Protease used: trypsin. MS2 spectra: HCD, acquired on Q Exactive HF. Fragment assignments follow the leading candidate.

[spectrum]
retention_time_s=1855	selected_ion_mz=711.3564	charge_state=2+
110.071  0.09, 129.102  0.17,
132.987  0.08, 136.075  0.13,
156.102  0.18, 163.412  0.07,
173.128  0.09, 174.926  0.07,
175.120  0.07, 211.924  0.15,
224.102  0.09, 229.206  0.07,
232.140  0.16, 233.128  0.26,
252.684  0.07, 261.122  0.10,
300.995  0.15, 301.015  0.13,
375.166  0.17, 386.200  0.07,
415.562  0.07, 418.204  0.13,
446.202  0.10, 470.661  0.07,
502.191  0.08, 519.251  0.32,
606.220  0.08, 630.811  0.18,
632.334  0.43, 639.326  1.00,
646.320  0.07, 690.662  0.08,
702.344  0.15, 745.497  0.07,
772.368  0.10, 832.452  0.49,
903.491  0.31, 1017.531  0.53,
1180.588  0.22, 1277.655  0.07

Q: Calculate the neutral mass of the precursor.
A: 1420.698 Da [(m/z − 1.00728) × 2].

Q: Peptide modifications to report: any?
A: Yes, the peptide carries lactylation on K7.

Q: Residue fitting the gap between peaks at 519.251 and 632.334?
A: A difference of 113.083 is observed; it matches leucine or isoleucine (L/I), residue mass 113.084.

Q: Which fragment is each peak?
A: y1 +R = 175.12 | y2 +G = 232.14 | y4 +GE = 418.20 | y5 +T = 519.25 | y6 +I = 632.33 | y7 +K[Lactyl] = 832.45 | y8 +A = 903.49 | y9 +N = 1017.53 | y10 +Y = 1180.59 | y11 +P = 1277.66 | y11++ = 639.33 | y11-NH3++ = 630.81 | b3-H2O = 224.10 | b5-NH3 = 502.19 | b7-H2O = 772.37 | parent-H2O++ = 702.34 | PY-CO internal = 233.13 | PY internal = 261.12 | PYN internal = 375.17 | NAK[Lactyl] internal = 386.20 | PYNA internal = 446.20 | PYNAK[Lactyl] internal = 646.32 | imm(Y) = 136.08

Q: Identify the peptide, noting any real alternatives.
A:
#1 GSPYNAK[Lactyl]ITGEGR, 90%

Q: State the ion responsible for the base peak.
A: Peak m/z 639.326 -> y11++: the last 11 residues (PYNAKITGEGR), charge 2+.